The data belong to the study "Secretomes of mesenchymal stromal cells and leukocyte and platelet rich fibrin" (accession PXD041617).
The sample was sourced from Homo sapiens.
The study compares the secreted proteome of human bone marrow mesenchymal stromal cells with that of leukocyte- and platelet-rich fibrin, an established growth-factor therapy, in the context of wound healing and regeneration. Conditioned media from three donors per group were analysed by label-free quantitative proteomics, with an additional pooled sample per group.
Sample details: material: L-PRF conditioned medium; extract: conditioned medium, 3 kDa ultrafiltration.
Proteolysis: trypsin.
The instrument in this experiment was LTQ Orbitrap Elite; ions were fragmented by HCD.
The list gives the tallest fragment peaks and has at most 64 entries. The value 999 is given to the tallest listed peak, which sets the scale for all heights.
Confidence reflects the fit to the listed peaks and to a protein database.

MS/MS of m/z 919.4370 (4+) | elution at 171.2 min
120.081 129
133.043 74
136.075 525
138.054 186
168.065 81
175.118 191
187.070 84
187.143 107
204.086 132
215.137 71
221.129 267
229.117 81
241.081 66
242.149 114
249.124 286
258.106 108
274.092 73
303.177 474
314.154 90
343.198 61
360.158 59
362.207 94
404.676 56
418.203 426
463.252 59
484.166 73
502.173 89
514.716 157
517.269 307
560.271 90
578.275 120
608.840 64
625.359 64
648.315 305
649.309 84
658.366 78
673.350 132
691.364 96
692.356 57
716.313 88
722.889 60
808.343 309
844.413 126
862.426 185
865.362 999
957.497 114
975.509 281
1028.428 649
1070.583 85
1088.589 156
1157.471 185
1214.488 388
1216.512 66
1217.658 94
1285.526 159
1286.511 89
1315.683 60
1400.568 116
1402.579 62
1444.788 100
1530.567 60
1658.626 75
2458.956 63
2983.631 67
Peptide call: TFLTDLGGGLLQVEMVTLQEEDAGEYGC(cam)MVDGAR
Estimated confidence: probable
Theoretical neutral mass: 3673.6950 Da
Error: +6.5 ppm
Intensity explained: 82%
Backbone bonds with an ion: 21 of 33
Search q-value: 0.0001
Protein: Trem-like transcript 1 protein (TREML1, Q86YW5)
Location: 77-110
Species: Homo sapiens
Observed mass: 3673.719 Da
Order taken from the database: T1-F2, Q12-Q19, G32-A33
Assignments: immonium F at 120.081; immonium C(cam) at 133.043; immonium Y at 136.075; y1+ at 175.118; int(DA) at 187.070; int(LT-CO) at 187.143; int(LT) at 215.137; a2+ at 221.129; int(DL) at 229.117; int(LQ) at 242.149; b2+ at 249.124; int(QE) at 258.106; y3+ at 303.177; int(TLQ) at 343.198; int(VEM) at 360.158; b3+ at 362.207; y7++ at 404.676; y4+ at 418.203; b4+ at 463.252; int(QEED) at 502.173; y9++ at 514.716; y5+ at 517.269; b5-H2O+ at 560.271; b5+ at 578.275; y6+ at 648.315; b6-H2O+ at 673.350; b6+ at 691.364; y7+ at 808.343; b9-H2O+ at 844.413; b9+ at 862.426; y8+ at 865.362; b10-H2O+ at 957.497; b10+ at 975.509; y9+ at 1028.428; b11-H2O+ at 1070.583; b11+ at 1088.589; y10+ at 1157.471; y11+ at 1214.488; y12+ at 1285.526; y13+ at 1400.568; y15+ at 1658.626